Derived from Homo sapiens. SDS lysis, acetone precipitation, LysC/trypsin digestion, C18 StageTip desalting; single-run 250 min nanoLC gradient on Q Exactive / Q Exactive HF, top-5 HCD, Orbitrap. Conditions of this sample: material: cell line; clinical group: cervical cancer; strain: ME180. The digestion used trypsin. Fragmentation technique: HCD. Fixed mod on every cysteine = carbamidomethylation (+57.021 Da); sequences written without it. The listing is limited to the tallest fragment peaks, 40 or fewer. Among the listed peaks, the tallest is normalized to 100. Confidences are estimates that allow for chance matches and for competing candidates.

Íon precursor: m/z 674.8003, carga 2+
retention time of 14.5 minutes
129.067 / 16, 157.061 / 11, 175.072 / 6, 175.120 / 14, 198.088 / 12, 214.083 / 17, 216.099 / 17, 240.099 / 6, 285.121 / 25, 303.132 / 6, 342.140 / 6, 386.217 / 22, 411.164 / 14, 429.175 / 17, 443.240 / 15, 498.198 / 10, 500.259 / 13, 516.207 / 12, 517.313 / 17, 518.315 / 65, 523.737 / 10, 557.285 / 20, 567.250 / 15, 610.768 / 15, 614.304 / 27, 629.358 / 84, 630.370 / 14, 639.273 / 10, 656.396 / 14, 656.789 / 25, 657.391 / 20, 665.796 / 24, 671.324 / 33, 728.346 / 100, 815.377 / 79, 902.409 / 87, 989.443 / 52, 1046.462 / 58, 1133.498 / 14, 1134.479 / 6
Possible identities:
#1 AGSSGSSSGGGGGGPGGR (confidence 99%)
Theoretical neutral mass: 1347.5763 Da
Intensity explained: 72%
Species: Homo sapiens
Measured neutral mass: 1347.586 Da
Fragment ions: 728.346 [y10], 902.409 [y12], 815.377 [y11], 1046.462 [y14], 989.443 [y13], 671.324 [y9], 614.304 [y8], 285.121 [b4-H2O], 665.796 [p-H2O++], 386.217 [y4], 557.285 [y7], 429.175 [b6-H2O], 216.099 [b3], 129.067 [b2], 443.240 [y5], 567.250 [y15++], 610.768 [y16++], 1133.498 [y15], 175.120 [y1], 500.259 [y6], 198.088 [b3-H2O], 516.207 [b7-H2O], 157.061 [int SS-H2O], 523.737 [y14++], 639.273 [y17++], 342.140 [b5-H2O], 175.072 [int SS], 303.132 [b4]